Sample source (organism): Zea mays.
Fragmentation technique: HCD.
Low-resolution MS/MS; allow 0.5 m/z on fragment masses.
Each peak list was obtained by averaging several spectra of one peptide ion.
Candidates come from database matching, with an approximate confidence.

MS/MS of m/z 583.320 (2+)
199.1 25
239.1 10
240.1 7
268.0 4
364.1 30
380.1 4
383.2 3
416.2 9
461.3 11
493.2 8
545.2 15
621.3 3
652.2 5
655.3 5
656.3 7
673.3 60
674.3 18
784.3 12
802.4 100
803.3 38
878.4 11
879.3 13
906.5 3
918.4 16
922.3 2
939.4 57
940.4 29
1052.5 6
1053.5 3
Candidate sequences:
* ILHEQEQLR 99%
Formula: C50H84N16O16 | Calculated monoisotopic mass: 1164.6251 Da | From protein: Eukaryotic translation initiation factor 3 subunit A (TIF3A1, Q9XHR2) | Taxon: Zea mays
Peak labels:
416.2: y3
545.2: y4
673.3: y5
802.4: y6
939.4: y7
1052.5: y8
364.1: b3
493.2: b4
621.3: b5
878.4: b7
655.3: y5-H2O
656.3: y5-NH3
784.3: y6-H2O
922.3: y7-NH3
461.3: y7-H2O²⁺
199.1: a2
674.3: y5 isotope
803.3: y6 isotope
940.4: y7 isotope
1053.5: y8 isotope